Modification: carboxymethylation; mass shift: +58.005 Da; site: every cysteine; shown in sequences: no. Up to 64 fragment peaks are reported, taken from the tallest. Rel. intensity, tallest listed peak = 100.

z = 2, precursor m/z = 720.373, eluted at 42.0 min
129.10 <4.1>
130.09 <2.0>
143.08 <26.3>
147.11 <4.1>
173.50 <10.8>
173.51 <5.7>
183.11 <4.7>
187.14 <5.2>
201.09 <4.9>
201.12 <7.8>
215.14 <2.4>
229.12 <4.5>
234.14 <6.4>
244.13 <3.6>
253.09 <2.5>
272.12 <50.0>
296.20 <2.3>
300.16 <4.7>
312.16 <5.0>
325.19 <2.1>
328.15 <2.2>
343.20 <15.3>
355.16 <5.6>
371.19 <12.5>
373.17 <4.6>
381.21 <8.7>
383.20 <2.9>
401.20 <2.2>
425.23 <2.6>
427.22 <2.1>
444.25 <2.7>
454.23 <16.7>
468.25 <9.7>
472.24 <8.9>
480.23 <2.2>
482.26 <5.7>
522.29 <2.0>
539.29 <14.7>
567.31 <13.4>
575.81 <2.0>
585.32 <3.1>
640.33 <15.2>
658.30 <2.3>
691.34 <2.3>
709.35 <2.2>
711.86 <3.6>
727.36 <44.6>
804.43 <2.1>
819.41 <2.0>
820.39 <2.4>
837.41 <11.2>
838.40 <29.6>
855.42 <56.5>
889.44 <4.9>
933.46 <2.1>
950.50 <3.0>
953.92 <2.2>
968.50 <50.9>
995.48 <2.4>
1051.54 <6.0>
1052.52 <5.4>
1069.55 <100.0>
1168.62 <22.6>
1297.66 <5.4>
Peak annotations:
147.11	y1
234.14	y2
381.21	y3
482.26	y4
539.29	y5
640.33	y6
727.36	y7
855.42	y8
968.50	y9
1069.55	y10
1168.62	y11
1297.66	y12
143.08	b2
272.12	b3
371.19	b4
472.24	b5
585.32	b6
129.10	y1-H2O
130.09	y1-NH3
709.35	y7-H2O
837.41	y8-H2O
838.40	y8-NH3
950.50	y9-H2O
1051.54	y10-H2O
1052.52	y10-NH3
575.81	y11-H2O++
454.23	b5-H2O
567.31	b6-H2O
244.13	a3
343.20	a4
444.25	a5
711.86	parent-NH3++
183.11	int VT-H2O
187.14	int TI-CO
201.09	int AE
201.12	int VT
215.14	int TI
229.12	int EV
300.16	int AEV
401.20	int AEVT
Proposed sequence: AAEVTIQSTGTFSK (99%)
Elemental formula: C62H102N16O23 | Backbone bonds with an ion: 12 of 13 | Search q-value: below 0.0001 | Observed mass: 1438.731 Da

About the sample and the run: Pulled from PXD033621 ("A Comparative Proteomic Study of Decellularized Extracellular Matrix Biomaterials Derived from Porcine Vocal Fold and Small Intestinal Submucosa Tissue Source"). The specimen is from Sus scrofa. Conditions of this sample: material: vocal fold; treatment: native (not decellularized). enzyme=trypsin. The mass spectrometer used for acquisition was Orbitrap Fusion.